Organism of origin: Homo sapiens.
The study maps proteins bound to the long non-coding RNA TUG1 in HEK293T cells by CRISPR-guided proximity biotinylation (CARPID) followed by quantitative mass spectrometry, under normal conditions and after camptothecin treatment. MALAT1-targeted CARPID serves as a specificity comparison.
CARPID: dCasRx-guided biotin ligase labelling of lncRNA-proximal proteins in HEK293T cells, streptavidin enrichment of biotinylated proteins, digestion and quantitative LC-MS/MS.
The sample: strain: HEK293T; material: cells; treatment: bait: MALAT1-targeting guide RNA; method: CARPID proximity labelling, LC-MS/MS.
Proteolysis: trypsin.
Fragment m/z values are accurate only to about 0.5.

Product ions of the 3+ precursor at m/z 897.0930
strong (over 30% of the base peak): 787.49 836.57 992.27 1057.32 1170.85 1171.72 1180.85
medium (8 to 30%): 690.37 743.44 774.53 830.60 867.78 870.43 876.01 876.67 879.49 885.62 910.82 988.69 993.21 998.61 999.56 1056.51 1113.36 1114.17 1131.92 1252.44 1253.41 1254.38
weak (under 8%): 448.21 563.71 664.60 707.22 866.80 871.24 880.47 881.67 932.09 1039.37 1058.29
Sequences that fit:
- WYDLEYSNEYSLKPQ[+0.9840]PQDVVSK (prob. 0.45)
- WYDLEYSNEYSLKPQPQ[+0.9840]DVVSK (prob. 0.40)
Localization is not certain.
Ions assigned under the best match: y20 2+ 1170.85, y17 2+ 992.27, y18 2+ 1056.51, y19 2+ 1113.36, y9 998.61, b6 870.43, y9 iso1 999.56, y21 2+ 1252.44, y16 2+ 910.82, b6 iso1 871.24, y15 2+ 866.80, b5 707.22, y10 2+ 563.71